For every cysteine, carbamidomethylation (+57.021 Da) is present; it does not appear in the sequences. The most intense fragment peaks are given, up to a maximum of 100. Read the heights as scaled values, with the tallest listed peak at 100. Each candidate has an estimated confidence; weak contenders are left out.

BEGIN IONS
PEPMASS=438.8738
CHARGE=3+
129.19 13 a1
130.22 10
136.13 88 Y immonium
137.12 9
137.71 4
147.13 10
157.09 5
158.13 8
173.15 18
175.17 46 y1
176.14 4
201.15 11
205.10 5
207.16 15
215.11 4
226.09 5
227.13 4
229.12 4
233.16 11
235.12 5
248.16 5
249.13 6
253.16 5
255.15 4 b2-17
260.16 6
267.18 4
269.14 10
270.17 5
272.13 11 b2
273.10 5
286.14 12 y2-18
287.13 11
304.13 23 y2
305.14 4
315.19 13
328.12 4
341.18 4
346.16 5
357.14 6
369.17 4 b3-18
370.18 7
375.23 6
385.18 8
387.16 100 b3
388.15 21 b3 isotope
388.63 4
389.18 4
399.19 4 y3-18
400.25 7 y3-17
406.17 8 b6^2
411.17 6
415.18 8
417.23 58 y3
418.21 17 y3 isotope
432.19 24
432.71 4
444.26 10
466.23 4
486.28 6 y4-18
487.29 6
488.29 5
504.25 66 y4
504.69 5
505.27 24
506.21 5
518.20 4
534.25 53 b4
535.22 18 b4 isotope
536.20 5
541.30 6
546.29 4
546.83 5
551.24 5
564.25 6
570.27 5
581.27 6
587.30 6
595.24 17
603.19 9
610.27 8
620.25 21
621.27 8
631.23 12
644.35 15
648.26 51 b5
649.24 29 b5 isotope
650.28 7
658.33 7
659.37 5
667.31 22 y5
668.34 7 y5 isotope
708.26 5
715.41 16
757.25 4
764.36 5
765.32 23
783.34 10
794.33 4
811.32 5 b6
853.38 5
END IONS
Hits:
1) RDDFNYSLER 0.99
Modifications: none | Formula: C56H83N17O20 | Calculated monoisotopic mass: 1313.6000 Da | Backbone bonds with an ion: 8 of 9 | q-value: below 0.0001 | Source protein: Uncharacterized protein (Tery_3895, Q10XU4) | Location: 119-128 | Precursor neutral mass: 1313.600 Da | Order taken from the database: R1-D2

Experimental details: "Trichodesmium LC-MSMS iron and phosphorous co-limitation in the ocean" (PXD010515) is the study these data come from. This sample is of Trichodesmium erythraeum IMS101 origin. Recorded for this sample: strain: IMS101. Digestion enzyme: trypsin. The peptides were measured on Orbitrap Fusion. Fragment masses are of low resolution, good to about 0.5 m/z.